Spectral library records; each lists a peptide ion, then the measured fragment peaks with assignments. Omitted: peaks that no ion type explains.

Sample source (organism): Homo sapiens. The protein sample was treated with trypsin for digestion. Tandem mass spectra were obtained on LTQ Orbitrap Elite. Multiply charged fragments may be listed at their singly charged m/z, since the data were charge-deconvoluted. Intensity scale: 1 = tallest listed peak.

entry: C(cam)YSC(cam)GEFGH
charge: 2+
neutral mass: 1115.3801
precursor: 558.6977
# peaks
110.071/0.28 (immonium H)
133.043/0.20 (a1)
136.076/0.16 (immonium Y)
156.077/0.37 (y1)
205.098/0.14 (int(FG))
213.100/0.25 (y2)
296.106/1.00 (a2)
324.100/0.13 (b2)
360.169/0.14 (y3)
393.121/0.09 (b3-H2O)
411.136/0.09 (b3)
546.230/0.14 (y5)
550.190/0.07 (parent-NH3^2)
706.258/0.08 (y6)
793.290/0.72 (y7)
$$$$
How sure: 0.99

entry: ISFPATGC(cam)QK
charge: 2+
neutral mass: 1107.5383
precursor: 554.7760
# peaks
120.081/0.74 (immonium F)
129.102/0.06 (y1-H2O)
133.043/0.05 (immonium C(cam))
141.103/0.03 (int(PA-CO))
147.113/0.02 (y1)
169.097/0.03 (int(PA))
173.128/0.06 (a2)
183.113/0.05 (b2-H2O)
201.123/0.07 (b2)
207.112/0.07 (int(SF-CO))
217.136/0.02 (int(FP-CO))
235.108/0.02 (int(SF))
245.130/0.02 (int(FP))
270.145/0.03 (int(PAT))
330.183/0.07 (b3-H2O)
492.222/0.03 (y4)
593.271/0.09 (y5)
664.306/0.14 (y6)
743.352/0.07 (y7-H2O)
761.361/1.00 (y7)
908.431/0.25 (y8)
995.462/0.12 (y9)
$$$$
How sure: 0.99

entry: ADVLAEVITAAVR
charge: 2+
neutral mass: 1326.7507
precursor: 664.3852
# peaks
286.140/0.68 (b3)
517.310/0.36 (y5)
630.392/0.77 (y6)
729.463/0.46 (y7)
858.503/0.56 (y8)
929.544/1.00 (y9)
$$$$
How sure: 0.99